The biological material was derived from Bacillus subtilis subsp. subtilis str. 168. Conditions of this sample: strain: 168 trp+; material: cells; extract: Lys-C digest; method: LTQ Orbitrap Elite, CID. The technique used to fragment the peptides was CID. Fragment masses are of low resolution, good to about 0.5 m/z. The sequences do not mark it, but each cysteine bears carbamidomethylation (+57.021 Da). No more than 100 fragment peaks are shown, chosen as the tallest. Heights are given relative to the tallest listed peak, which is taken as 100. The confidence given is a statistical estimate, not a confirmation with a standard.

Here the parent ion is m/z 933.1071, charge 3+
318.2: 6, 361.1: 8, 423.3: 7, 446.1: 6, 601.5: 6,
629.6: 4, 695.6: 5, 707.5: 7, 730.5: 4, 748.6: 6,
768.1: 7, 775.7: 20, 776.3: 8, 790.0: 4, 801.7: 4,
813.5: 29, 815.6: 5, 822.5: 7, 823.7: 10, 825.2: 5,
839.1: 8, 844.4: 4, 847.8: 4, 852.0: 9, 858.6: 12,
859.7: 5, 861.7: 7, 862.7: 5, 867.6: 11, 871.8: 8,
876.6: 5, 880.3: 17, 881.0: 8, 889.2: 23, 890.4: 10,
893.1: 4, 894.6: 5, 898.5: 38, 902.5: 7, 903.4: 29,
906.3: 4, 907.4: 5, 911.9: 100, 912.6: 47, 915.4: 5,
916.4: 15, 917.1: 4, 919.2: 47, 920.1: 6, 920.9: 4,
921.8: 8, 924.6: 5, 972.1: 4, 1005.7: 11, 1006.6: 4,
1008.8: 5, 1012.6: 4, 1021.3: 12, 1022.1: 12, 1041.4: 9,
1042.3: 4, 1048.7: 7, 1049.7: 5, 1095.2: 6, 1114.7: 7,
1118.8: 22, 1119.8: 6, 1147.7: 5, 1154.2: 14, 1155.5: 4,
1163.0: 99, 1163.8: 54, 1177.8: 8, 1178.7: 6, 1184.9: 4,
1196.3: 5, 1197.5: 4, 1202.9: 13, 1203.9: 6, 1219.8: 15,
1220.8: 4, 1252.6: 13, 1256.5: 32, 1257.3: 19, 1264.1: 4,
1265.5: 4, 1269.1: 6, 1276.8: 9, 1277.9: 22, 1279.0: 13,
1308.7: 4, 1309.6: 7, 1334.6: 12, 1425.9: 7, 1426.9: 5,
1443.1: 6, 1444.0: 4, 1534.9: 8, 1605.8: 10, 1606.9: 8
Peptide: [+43.0058]-SDDIPADVRMESYQVLLDHYYPK
Conf.: low, 60%
Ions assigned: 707.5 y5; 822.5 y6; 1048.7 y8; 1147.7 y9; 1021.3 y16^2; 1163.0 y19^2; 775.7 y19^3; 1276.8 y21^2; 1334.6 y22^2; 361.1 b3; 1277.9 b21^2; 1049.7 y8 iso1